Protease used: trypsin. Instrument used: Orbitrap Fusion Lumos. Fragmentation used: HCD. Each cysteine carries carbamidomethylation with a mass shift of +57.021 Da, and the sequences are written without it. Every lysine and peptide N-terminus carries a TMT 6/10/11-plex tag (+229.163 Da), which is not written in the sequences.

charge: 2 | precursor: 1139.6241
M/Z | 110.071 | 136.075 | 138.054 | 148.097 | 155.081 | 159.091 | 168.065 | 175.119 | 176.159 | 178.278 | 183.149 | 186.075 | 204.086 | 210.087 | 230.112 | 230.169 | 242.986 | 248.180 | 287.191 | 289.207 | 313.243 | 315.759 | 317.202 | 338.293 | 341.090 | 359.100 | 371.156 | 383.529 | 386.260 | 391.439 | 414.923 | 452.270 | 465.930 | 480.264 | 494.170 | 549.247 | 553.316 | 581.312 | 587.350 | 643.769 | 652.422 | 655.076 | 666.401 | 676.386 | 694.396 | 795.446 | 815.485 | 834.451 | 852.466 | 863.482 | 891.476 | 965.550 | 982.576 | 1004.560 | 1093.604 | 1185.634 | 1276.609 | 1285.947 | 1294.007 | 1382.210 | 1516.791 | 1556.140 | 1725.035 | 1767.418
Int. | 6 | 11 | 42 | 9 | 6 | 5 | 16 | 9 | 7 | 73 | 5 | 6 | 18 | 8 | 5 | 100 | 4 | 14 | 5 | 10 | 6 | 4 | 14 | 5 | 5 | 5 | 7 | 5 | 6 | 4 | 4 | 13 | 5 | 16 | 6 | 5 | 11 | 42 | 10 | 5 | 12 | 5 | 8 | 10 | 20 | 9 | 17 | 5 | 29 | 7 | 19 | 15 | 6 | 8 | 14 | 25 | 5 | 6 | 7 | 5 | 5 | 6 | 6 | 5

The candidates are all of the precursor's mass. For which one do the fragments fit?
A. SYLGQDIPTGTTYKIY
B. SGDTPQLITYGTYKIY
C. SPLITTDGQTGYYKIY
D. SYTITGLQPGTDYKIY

Answer: D (SYTITGLQPGTDYKIY). Matched fragment ions of the b and y series: 4 for A, 3 for B, 3 for C and 11 for D.

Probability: 99%
Annotated peaks:
652.422 y3
815.485 y4
1185.634 y8
317.202 b1
480.264 b2
581.312 b3
694.396 b4
795.446 b5
852.466 b6
965.550 b7
1093.604 b8
891.476 y14-NH3^2
676.386 b4-H2O
834.451 b6-H2O
289.207 a1
452.270 a2
553.316 a3
666.401 a4
371.156 int. PGTD
136.075 imm. Y
230.169 whole tag